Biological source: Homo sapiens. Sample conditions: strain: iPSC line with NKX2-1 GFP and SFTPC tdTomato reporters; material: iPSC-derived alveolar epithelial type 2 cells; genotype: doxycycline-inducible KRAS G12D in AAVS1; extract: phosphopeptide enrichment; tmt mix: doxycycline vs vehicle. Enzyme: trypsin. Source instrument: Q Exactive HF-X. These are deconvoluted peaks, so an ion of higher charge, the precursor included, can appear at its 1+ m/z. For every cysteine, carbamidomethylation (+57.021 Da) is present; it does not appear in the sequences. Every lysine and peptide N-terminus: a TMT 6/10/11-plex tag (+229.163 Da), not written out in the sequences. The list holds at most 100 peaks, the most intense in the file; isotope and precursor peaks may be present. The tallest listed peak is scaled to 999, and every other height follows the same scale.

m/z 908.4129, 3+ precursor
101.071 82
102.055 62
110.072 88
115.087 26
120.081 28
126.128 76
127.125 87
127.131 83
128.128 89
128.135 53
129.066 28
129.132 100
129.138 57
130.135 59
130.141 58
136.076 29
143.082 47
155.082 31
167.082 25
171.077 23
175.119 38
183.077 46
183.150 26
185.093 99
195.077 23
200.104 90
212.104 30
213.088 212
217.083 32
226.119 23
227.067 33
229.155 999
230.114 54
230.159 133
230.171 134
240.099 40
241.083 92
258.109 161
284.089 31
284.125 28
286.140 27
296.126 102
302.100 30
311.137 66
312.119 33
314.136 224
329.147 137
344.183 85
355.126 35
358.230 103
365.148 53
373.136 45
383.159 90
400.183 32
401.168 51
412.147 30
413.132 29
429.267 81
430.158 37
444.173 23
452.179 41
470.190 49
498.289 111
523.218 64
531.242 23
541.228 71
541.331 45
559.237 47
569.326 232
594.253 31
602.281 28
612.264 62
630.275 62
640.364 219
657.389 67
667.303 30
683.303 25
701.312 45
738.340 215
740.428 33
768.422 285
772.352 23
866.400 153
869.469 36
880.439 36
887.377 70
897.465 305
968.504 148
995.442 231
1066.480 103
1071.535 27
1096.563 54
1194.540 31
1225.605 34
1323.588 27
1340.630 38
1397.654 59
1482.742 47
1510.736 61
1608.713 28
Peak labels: 101.071 [Imm-Q] | 102.055 [Imm-E] | 115.087 [int. AA-CO] | 126.128 [reporter] | 127.125 [reporter] | 127.131 [reporter] | 128.128 [reporter] | 128.135 [reporter] | 129.132 [reporter] | 129.138 [reporter] | 130.135 [reporter] | 130.141 [reporter] | 143.082 [int. AA] | 185.093 [int. PD-CO] | 200.104 [int. AQ] | 212.104 [int. SAA-H2O] | 213.088 [int. PD] | 217.083 [int. DT] | 229.155 [y2+] | 230.114 [int. SAA] | 230.159 [y2+ iso1] | 230.171 [tag ion] | 240.099 [int. QE-H2O] | 258.109 [int. QE] | 284.089 [int. EDG-H2O] | 284.125 [int. ADP] | 286.140 [int. DGL] | 296.126 [int. PDT-H2O] | 302.100 [int. EDG] | 311.137 [int. AQE-H2O] | 314.136 [int. PDT] | 329.147 [int. AQE] | 344.183 [y3+] | 355.126 [int. QED-H2O] | 358.230 [b1+] | 373.136 [int. QED] | 400.183 [int. AAQE] | 401.168 [int. PDTS] | 429.267 [b2+] | 430.158 [int. QEDG] | 444.173 [int. AQED] | 498.289 [b3-H3PO4+] | 559.237 [int. PDTSSA] | 569.326 [b4-H3PO4+] | 640.364 [b5-H3PO4+] | 667.303 [b4+] | 738.340 [b5+] | 768.422 [b6-H3PO4+] | 866.400 [b6+] | 897.465 [b7-H3PO4+] | 968.504 [b8-H3PO4+] | 995.442 [b7+] | 1066.480 [b8+] | 1096.563 [b9-H3PO4+] | 1194.540 [b9+] | 1225.605 [b10-H3PO4+] | 1323.588 [b10+] | 1340.630 [b11-H3PO4+] | 1397.654 [b12-H3PO4+] | 1510.736 [b13-H3PO4+] | 1608.713 [b13+]
Best candidate: QAS(ph)AAQEAQEDGLPDTSSAAAADPL
Reliability: very high
Formula: C106[13C]4H177N29[15N]O48P
Calculated mass: 2722.2174 Da
Error: -0.2 ppm
Share of listed intensity explained: 79%
Measured neutral mass: 2722.217 Da